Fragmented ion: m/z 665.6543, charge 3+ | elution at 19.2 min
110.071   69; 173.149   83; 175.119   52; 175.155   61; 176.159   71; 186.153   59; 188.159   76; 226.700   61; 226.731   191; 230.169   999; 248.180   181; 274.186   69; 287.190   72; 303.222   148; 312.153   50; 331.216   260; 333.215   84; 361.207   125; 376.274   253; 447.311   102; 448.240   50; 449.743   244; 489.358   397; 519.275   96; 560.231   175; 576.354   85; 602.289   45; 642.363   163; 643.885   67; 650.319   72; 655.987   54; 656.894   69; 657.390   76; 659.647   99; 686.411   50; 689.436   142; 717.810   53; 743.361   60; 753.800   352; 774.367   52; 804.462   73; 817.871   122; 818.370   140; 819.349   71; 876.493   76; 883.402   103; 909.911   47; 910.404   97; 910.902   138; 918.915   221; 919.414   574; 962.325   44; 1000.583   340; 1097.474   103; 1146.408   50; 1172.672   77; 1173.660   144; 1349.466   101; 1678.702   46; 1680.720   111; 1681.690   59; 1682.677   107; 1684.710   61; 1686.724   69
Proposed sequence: [TMT6plex]-MSAMSSASDNASDLK[TMT6plex] and a sodium ion in place of a proton (+21.982 Da), position not fixed by the fragments, 90%
Ion assignments: cleaved tag 230.169, a1+ 333.215, b1+ 361.207, y1+ 376.274, b2+ 448.240, y2+ 489.358, b3+ 519.275, b4+ 650.319, prec-H2O+++ 659.647, y13++ 774.367, y14++ 817.871, y14++ 13C 818.370, y6+ 876.493

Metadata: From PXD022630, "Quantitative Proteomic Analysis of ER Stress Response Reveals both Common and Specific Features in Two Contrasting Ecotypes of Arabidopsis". Species of origin: Arabidopsis thaliana. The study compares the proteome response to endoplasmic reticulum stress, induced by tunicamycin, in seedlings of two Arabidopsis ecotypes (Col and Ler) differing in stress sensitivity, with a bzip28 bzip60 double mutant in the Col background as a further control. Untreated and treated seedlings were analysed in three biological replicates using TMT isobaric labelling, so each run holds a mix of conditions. Sample conditions: material: whole seedlings. The proteins underwent trypsin digestion. Fragment spectra were generated by HCD and measured on Q Exactive.